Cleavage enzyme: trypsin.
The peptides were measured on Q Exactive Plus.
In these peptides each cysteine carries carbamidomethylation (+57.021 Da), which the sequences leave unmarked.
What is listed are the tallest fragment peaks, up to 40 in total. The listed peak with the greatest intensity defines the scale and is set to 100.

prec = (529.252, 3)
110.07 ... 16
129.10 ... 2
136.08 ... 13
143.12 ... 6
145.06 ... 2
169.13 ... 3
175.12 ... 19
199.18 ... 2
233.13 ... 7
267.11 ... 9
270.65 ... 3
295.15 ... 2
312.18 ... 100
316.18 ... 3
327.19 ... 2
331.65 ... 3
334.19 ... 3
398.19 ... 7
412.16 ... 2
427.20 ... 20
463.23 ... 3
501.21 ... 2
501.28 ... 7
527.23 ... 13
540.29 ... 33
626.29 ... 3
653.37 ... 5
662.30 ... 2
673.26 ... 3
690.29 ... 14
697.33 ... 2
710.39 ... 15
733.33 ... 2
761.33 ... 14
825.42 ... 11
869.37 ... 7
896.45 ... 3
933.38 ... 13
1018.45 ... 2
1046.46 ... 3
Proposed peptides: {"M[Oxidation]LHEYAN[Deamidated]GLLDHR": 0.90, "MLH[Oxidation]EYAN[Deamidated]GLLDHR": 0.10}
Positional isomers that this scan does not fully resolve.
Molecular formula: C68H104N20O22S
Monoisotopic mass: 1584.7355 Da
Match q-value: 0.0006
Precursor neutral mass: 1584.734 Da
Fragment ions (best match): immonium H at 110.07; immonium Y at 136.08; y1 at 175.12; a2 at 233.13; int. HE at 267.11; y4^2 at 270.65; y2-17 at 295.15; y2 at 312.18; y5^2 at 327.19; b3-64 at 334.19; b3 at 398.19; y3 at 427.20; b4-64 at 463.23; int. HEYA at 501.21; b4 at 527.23; y4 at 540.29; b5-64 at 626.29; y5 at 653.37; a5 at 662.30; b5 at 690.29; b6-64 at 697.33; y6 at 710.39; a6 at 733.33; b6 at 761.33; y7 at 825.42; b8-64 at 869.37; y8 at 896.45; b8 at 933.38; b9 at 1046.46